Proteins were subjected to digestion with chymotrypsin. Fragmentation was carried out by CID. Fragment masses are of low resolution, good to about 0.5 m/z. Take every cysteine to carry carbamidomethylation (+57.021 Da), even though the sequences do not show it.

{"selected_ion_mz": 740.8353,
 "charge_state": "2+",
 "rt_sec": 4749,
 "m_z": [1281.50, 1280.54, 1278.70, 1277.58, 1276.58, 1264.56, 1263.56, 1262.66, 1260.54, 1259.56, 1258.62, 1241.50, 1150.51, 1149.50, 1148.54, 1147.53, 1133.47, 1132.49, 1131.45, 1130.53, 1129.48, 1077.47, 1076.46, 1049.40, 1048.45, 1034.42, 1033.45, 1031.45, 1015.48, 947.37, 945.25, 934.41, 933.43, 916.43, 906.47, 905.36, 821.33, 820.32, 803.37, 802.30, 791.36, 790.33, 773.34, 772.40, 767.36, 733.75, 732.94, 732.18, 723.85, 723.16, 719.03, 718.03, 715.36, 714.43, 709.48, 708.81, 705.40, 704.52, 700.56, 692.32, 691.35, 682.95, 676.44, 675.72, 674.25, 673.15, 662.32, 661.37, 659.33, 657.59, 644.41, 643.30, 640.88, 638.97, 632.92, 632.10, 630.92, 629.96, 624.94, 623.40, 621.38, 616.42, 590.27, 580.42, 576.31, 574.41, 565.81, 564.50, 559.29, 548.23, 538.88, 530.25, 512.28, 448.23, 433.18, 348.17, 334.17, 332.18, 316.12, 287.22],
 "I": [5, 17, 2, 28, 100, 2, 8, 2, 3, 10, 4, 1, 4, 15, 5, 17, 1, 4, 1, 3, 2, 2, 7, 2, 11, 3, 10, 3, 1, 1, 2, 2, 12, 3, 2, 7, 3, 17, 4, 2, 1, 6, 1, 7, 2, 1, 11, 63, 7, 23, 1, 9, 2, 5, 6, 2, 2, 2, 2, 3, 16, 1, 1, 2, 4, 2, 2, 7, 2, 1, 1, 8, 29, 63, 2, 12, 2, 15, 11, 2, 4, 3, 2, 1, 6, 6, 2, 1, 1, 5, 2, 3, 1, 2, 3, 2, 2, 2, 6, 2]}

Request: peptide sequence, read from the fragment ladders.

The 2+ precursor at m/z 740.8353 corresponds to a neutral mass of 1479.656 Da.

In the y series, reading runs from the C-terminus and begins at water plus a proton (19.018):
y2 334.17: +315.15 = a gap, perhaps E + W
y3 448.23: +114.06 = N
y4 576.31: +128.08 = K/Q
y5 691.35: +115.04 = D
y6 820.32: +128.97 = E
y7 933.43: +113.11 = L/I
y8 1048.45: +115.02 = D
y9 1149.50: +101.05 = T
y10 1280.54: +131.04 = M
From the final y ion to the full peptide (MH+): 200.12 = a gap, perhaps A + E, or L/I + S, or T + V

b series, reading in from the N-terminus, initial value a proton (1.007):
b(n) 332.18: +331.17 = an unresolved gap
b(n) 433.18: +101.00 = T
b(n) 548.23: +115.05 = D
b(n) 661.37: +113.14 = L/I
b(n) 790.33: +128.96 = E
b(n) 905.36: +115.03 = D
b(n) 1033.45: +128.09 = K/Q
b(n) 1147.53: +114.08 = N
b(n) 1276.58: +129.05 = E
Beyond the last b ion, up to the whole peptide (MH+, less water): 186.07 = W

So far the sequence reads <gap 200.12>MTDLED(K/Q)NEW, with masses in place of the unread parts. Read L as L or I.

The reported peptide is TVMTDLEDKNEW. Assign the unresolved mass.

- TV: calculated 200.116, observed 200.12
Total: 1479.655 Da calculated, 1479.656 Da from the precursor.

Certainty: 99%
Marked peaks: 334.17 y2, 448.23 y3, 576.31 y4, 691.35 y5, 820.32 y6, 933.43 y7, 1048.45 y8, 1149.50 y9, 1280.54 y10, 640.88 y10^2, 332.18 b3, 433.18 b4, 548.23 b5, 661.37 b6, 790.33 b7, 905.36 b8, 1033.45 b9, 1147.53 b10, 1276.58 b11, 638.97 b11^2, 316.12 y2-18, 674.25 y5-17, 802.30 y6-18, 803.37 y6-17, 916.43 y7-17, 1031.45 y8-17, 1132.49 y9-17, 1263.56 y10-17, 530.25 b5-18, 643.30 b6-18, 772.40 b7-18, 1130.53 b10-17, 1258.62 b11-18, 1259.56 b11-17, 629.96 b11-18^2, 732.18 p-18^2, 644.41 b6-18 13C, 662.32 b6 13C, 692.32 y5 13C, 773.34 b7-18 13C, 791.36 b7 13C, 821.33 y6 13C, 906.47 b8 13C, 934.41 y7 13C, 1034.42 b9 13C, 1049.40 y8 13C, 1133.47 y9-17 13C, 1148.54 b10 13C, 1150.51 y9 13C, 1260.54 b11-17 13C, 1264.56 y10-17 13C, 1277.58 b11 13C, 1281.50 y10 13C